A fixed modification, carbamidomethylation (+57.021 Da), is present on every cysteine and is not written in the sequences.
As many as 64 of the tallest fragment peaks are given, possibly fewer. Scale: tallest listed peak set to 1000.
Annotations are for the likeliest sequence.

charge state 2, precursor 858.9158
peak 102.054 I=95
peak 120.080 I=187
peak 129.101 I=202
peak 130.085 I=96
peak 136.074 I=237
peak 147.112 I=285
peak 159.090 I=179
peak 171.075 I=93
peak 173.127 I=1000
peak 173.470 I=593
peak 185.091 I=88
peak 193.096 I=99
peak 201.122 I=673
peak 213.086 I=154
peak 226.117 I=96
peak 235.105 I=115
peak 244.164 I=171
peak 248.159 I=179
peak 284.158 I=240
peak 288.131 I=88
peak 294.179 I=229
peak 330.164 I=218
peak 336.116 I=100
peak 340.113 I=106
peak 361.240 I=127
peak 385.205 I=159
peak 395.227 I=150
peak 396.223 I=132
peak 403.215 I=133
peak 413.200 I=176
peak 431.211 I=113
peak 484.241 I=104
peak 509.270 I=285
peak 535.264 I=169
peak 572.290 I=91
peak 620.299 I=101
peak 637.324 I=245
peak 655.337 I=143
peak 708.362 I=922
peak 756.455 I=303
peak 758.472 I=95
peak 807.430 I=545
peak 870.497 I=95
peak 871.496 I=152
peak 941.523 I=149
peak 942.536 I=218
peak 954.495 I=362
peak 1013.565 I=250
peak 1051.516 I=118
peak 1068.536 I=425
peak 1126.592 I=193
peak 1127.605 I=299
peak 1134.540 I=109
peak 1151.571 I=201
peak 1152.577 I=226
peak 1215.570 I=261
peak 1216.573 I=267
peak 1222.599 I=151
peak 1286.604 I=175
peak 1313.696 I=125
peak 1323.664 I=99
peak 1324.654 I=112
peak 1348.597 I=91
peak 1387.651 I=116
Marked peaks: 147.11 = y1 +K; 294.18 = y2 +F; 395.23 = y3 +T; 509.27 = y4 +N; 637.32 = y5 +Q; 708.36 = y6 +A; 807.43 = y7 +V; 954.50 = y8 +F; 1068.54 = y9 +N; 1215.57 = y10 +M(ox); 1286.60 = y11 +A; 1387.65 = y12 +T; 201.12 = b2 +SL; 330.16 = b3 +E; 431.21 = b4 +T; 129.10 = y1-18; 130.09 = y1-17; 620.30 = y5-17; 1051.52 = y9-17; 1151.57 = y10-64; 1323.66 = y12-64; 413.20 = b4-18; 484.24 = b5-18; 173.13 = a2; 403.22 = a4; 102.05 = imm(E); 120.08 = imm(F); 1152.58 = y10-64 13C; 1216.57 = y10 13C
Candidates, best first:
* SLETAM(ox)NFVAQNTFK: 99%
Matched intensity: 58%
Bond coverage: 13 of 14
Taxon: Labeo rohita
Neutral mass: 1715.817 Da
Order taken from the database: S1-L2

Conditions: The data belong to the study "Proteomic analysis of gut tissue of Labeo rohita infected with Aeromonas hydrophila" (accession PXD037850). Sampled organism(s): Labeo rohita. Sample conditions: material: intestine tissue; treatment: vehicle (PBS injection); time: 48 hours post infection. The proteins had been digested by trypsin. Which instrument and fragmentation? Orbitrap Fusion and HCD.